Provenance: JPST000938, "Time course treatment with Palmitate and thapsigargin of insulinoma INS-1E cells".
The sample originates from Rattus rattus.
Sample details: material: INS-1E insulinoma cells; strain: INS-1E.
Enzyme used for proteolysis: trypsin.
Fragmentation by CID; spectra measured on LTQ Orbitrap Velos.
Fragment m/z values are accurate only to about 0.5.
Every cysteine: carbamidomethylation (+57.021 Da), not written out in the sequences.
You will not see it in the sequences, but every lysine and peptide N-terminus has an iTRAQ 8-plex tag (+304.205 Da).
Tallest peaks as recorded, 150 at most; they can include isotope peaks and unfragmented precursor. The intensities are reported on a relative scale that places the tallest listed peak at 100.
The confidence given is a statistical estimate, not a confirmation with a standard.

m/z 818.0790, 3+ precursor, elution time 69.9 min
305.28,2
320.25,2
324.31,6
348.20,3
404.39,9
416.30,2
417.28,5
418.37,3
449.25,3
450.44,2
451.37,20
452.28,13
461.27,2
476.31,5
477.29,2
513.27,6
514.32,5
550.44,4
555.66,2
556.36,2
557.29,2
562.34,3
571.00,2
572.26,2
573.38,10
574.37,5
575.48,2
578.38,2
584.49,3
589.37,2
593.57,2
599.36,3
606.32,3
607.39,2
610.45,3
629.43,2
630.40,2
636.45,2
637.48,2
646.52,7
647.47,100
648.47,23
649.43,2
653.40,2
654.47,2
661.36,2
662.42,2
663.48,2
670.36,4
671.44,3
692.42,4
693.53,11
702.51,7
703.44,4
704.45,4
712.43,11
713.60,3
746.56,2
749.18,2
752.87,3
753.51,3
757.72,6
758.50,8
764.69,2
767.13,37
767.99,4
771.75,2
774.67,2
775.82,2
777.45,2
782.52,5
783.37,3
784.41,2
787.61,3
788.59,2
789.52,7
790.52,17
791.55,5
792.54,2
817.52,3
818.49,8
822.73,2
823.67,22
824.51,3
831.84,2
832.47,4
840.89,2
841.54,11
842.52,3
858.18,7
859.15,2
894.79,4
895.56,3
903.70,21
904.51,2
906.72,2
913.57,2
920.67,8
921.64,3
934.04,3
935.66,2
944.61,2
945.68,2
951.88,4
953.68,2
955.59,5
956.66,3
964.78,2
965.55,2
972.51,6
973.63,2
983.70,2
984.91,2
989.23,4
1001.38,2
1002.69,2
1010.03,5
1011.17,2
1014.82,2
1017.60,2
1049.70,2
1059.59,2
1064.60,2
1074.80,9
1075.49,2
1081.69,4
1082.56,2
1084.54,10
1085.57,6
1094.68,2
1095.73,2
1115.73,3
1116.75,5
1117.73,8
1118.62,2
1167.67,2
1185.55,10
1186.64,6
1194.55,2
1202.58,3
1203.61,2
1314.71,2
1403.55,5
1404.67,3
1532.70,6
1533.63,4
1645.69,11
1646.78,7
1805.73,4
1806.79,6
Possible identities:
  M(ox)FLENETW(diox)ELCPVK, probability 0.90
PTMs: oxidation on M1 and dioxidation on W8
Chemical formula: C95[13C]14H170N24[15N]2O33S2
Matched intensity: 50%
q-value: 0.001
Measured neutral mass: 2451.215 Da
Fragment annotation: 451.37 [y1]; 550.44 [y2]; 647.47 [y3]; 404.39 [y4 2+]; 920.67 [y5]; 599.36 [b2]; 712.43 [b3]; 841.54 [b4]; 955.59 [b5]; 1084.54 [b6]; 1185.55 [b7]; 1532.70 [b9]; 767.13 [b9 2+]; 1645.69 [b10]; 823.67 [b10 2+]; 903.70 [b11 2+]; 629.43 [y3-H2O]; 789.52 [y4-H2O]; 790.52 [y4-NH3]; 693.53 [b8-H2O 2+]; 648.47 [y3 isotope]; 713.60 [b3 isotope]; 791.55 [y4-NH3 isotope]; 842.52 [b4 isotope]; 921.64 [y5 isotope]; 956.66 [b5 isotope]; 1085.57 [b6 isotope]; 1186.64 [b7 isotope]; 1533.63 [b9 isotope]; 1646.78 [b10 isotope]